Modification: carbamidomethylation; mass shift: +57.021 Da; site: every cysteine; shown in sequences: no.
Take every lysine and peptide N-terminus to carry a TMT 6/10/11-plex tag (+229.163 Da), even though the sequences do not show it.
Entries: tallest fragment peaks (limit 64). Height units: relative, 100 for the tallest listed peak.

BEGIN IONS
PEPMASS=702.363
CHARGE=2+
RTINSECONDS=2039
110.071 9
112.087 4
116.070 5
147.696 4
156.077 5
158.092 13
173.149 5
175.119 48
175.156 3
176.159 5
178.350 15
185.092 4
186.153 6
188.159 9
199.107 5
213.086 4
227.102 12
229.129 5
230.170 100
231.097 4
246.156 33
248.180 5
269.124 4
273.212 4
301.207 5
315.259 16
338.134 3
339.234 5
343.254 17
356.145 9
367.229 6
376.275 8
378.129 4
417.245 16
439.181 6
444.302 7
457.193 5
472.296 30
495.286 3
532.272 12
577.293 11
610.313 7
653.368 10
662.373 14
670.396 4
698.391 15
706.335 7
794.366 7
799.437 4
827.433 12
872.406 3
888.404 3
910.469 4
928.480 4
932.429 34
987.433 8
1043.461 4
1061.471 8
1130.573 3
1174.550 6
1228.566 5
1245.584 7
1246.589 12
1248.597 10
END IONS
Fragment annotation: immonium R-17 at 112.087, y1-17 at 158.092, y1 at 175.119, int EP-28 at 199.107, int ET-18 at 213.086, int EP at 227.102, y2-17 at 229.129, tag ion at 230.170, int ET at 231.097, y2 at 246.156, a1 at 315.259, int EPE-18 at 338.134, b1 at 343.254, int EPE at 356.145, a2 at 444.302, int PEET at 457.193, b2 at 472.296, y5 at 577.293, a4 at 670.396, b4 at 698.391, y6 at 706.335, a5 at 799.437, b5 at 827.433, b6-18 at 910.469, b6 at 928.480, y8 at 932.429, y9-18 at 1043.461, y9 at 1061.471
Proposed sequence: IEPEETTEAR (99%)
PTMs: only the fixed ones | Elemental formula: C56[13C]4H99N14[15N]O23 | Monoisotopic mass: 1402.7143 Da | Matched intensity: 64% | Source protein: Lysine-specific demethylase 5B (KDM5B, Q9UGL1) | Species: Homo sapiens | Neutral mass: 1402.711 Da | Residues the ladder does not order: P3-E4, T7-E8

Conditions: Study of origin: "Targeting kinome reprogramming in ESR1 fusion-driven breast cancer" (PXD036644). The study covers Homo sapiens and Mus musculus. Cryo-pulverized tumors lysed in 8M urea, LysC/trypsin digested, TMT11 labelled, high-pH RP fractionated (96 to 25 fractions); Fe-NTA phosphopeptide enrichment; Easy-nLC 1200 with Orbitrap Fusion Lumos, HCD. Conditions of this sample: material: patient-derived xenograft tumor; clinical group: ER-positive breast cancer; fraction: 04. Enzymatic digestion was performed using trypsin. Frag. method: HCD.